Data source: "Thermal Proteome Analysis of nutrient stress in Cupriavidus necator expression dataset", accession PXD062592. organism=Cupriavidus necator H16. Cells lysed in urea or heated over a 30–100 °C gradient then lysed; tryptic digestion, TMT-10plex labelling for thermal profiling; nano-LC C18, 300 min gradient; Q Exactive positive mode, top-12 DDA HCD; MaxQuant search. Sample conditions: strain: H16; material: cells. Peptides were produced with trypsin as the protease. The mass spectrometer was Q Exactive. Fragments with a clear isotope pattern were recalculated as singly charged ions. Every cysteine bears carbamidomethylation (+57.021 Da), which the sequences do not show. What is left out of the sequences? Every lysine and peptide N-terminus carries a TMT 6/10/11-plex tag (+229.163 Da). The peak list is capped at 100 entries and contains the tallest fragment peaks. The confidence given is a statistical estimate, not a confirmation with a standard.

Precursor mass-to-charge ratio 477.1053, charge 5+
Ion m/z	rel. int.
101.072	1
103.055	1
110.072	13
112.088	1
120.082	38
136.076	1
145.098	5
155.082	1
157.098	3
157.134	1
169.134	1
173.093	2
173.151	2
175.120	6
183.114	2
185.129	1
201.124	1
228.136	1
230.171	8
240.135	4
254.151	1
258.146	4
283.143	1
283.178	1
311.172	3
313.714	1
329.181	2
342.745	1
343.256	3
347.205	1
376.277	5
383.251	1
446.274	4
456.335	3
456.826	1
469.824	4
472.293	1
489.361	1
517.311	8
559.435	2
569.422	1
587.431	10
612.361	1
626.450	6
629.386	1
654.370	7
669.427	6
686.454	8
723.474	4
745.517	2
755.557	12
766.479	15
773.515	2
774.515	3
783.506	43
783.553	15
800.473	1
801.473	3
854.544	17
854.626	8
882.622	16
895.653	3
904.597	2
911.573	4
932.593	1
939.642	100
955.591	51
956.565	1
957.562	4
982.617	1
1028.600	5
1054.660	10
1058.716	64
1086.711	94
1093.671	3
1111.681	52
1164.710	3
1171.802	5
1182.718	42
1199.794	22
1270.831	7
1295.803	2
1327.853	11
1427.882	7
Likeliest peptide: KPVVGFIAGVTAPPGKR
Reliability: 99%
Modified residues: only the fixed ones | Molecular formula: C103[13C]12H192N25[15N]3O25 | Monoisotopic mass: 2380.4927 Da | Precursor error: -1.1 ppm | Share of listed intensity explained: 85% | Cleavages seen: 14 of 16 | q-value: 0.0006 | Organism: Cupriavidus necator | Order not fixed by the main ion series: P14-K16
Assignments: 175.120 = y1, 686.454 = y4, 783.506 = y5, 854.544 = y6, 955.591 = y7, 1054.660 = y8, 1111.681 = y9, 1182.718 = y10, 1295.803 = y11, 587.431 = b1, 342.745 = b2++, 783.553 = b3, 882.622 = b4, 939.642 = b5, 1086.711 = b6, 1199.794 = b7, 1270.831 = b8, 1327.853 = b9, 669.427 = y4-NH3, 766.479 = y5-NH3, 1093.671 = y9-H2O, 1164.710 = y10-H2O, 559.435 = a1, 755.557 = a3, 854.626 = a4, 1058.716 = a6, 1171.802 = a7, 145.098 = int. TA-CO, 155.082 = int. PG, 157.098 = int. VG, 157.134 = int. IA-CO, 173.093 = int. TA, 183.114 = int. VT-H2O, 185.129 = int. IA, 201.124 = int. VT, 228.136 = int. AGV, 240.135 = int. GVT-H2O, 258.146 = int. GVT, 329.181 = int. AGVT, 112.088 = imm R-NH3, 120.082 = imm F, 230.171 = cleaved tag